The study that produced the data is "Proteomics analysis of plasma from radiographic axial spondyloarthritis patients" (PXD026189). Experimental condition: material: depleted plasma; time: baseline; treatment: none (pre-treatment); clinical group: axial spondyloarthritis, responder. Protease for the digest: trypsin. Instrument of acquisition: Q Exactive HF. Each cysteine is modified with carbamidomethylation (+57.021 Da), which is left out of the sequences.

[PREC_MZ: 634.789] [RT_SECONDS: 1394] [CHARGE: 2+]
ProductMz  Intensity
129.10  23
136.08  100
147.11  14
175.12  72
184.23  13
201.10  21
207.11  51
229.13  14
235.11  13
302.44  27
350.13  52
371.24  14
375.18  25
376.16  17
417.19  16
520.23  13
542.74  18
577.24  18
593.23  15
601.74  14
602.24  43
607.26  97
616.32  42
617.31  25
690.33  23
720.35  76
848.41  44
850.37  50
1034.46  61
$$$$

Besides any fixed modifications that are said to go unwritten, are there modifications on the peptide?
Modifications to report: none.

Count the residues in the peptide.
11 residues long.

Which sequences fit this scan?
YADAQLSCQGR [almost certain, 99%]

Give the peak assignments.
136.08 -> immonium Y | 175.12 -> y1 | 207.11 -> a2 | 235.11 -> b2 | 350.13 -> b3 | 520.23 -> y4 | 607.26 -> y5 | 720.35 -> y6 | 848.41 -> y7 | 1034.46 -> y9

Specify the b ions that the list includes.
b2 and b3.